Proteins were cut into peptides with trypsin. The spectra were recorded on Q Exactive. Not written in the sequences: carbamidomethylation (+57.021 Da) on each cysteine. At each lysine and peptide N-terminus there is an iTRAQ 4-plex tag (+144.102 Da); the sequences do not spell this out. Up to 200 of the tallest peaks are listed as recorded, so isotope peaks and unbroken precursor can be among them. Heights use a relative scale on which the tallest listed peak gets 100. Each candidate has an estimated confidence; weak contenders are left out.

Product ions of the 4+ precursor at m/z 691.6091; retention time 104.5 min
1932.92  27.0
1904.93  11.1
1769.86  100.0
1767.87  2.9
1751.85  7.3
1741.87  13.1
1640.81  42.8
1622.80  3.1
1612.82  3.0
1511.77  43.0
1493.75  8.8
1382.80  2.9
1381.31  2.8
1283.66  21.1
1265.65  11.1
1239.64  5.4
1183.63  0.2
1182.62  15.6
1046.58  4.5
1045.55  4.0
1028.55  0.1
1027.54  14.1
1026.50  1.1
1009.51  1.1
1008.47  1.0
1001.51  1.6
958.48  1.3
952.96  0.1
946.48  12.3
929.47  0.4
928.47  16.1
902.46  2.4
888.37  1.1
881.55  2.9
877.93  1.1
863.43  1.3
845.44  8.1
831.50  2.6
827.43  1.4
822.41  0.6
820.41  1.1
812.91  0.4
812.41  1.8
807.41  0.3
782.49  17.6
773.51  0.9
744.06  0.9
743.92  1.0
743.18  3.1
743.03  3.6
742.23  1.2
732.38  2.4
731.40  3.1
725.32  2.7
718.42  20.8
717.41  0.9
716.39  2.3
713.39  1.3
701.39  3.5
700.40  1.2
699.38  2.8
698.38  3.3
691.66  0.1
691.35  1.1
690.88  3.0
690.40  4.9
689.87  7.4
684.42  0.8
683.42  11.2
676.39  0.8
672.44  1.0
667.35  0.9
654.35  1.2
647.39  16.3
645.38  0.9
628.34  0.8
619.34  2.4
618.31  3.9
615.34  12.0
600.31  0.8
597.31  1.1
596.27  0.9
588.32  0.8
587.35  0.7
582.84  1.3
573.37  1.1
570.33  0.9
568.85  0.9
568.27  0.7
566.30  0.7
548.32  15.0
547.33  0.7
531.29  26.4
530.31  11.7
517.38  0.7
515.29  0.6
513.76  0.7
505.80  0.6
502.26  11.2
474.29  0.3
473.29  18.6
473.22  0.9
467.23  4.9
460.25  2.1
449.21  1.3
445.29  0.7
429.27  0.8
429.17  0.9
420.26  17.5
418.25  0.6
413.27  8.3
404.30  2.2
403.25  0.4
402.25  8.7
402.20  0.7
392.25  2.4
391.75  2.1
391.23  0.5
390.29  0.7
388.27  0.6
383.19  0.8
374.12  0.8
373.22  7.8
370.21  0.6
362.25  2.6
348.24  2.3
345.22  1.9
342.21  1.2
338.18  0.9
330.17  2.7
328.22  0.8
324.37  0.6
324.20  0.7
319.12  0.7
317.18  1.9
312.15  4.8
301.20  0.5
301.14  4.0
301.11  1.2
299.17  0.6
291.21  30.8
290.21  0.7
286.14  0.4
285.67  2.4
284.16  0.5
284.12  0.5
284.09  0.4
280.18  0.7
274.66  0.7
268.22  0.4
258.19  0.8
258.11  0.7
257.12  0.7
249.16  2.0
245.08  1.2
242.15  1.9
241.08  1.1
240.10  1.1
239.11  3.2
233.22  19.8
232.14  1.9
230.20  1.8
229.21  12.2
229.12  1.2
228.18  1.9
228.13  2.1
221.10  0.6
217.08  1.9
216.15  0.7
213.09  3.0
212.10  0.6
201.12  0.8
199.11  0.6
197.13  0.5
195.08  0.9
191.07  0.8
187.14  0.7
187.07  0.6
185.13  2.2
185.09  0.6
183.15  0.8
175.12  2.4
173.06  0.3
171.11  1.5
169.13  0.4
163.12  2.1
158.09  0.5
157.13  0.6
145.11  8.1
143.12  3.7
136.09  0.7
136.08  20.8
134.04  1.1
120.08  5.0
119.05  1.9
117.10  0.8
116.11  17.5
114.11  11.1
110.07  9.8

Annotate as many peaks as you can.
291.21 (y1 +K); 420.26 (y2 +E); 548.32 (y3 +Q); 274.66 (y3^2); 647.39 (y4 +V); 324.20 (y4^2); 718.42 (y5 +A); 831.50 (y6 +I); 258.19 (b1 +L); 373.22 (b2 +D); 502.26 (b3 +E); 615.34 (b4 +L); 716.39 (b5 +T); 845.44 (b6 +E); 946.48 (b7 +T); 1045.55 (b8 +V); 1182.62 (b9 +H); 1283.66 (b10 +T); 1511.77 (b12 +LD); 1640.81 (b13 +E); 1769.86 (b14 +E); 1932.92 (b15 +Y); 402.25 (y2-H2O); 530.31 (y3-H2O); 531.29 (y3-NH3); 701.39 (y5-NH3); 618.31 (y9-NH3^2); 732.38 (y11-NH3^2); 698.38 (b5-H2O); 827.43 (b6-H2O); 928.47 (b7-H2O); 1027.54 (b8-H2O); 1265.65 (b10-H2O); 689.87 (b11-H2O^2); 1493.75 (b12-H2O); 1622.80 (b13-H2O); 1751.85 (b14-H2O); 230.20 (a1); 345.22 (a2); 587.35 (a4); 1612.82 (a13); 1741.87 (a14); 1904.93 (a15); 143.12 (AV-CO internal); 157.13 (IA-CO internal); 171.11 (AV internal); 185.13 (IA internal); 201.12 (TV internal); 217.08 (DE-CO internal); 221.10 (HT-H2O internal); 228.13 (VQ internal); 229.12 (LD internal); 239.11 (HT internal); 240.10 (QE-H2O internal); 245.08 (DE internal); 258.11 (QE internal); 299.17 (AVQ internal); 312.15 (ETV-H2O internal); 330.17 (ETV internal); 338.18 (TVH internal); 374.12 (DEE internal); 467.23 (ETVH internal); 473.22 (ELTE internal); 110.07 (immonium H); 136.08 (immonium Y); 145.11 (intact tag); 114.11 (reporter ion); 116.11 (reporter ion); 117.10 (reporter ion); 403.25 (y2-H2O M+1); 699.38 (b5-H2O M+1); 929.47 (b7-H2O M+1); 1028.55 (b8-H2O M+1); 1183.63 (b9 M+1)

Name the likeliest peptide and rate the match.
LDELTETVHTLDEEYIAVQEK (99%)

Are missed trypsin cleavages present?
No missed sites.

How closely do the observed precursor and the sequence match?
Compared with the calculated m/z (691.6099), the error amounts to -1.2 ppm.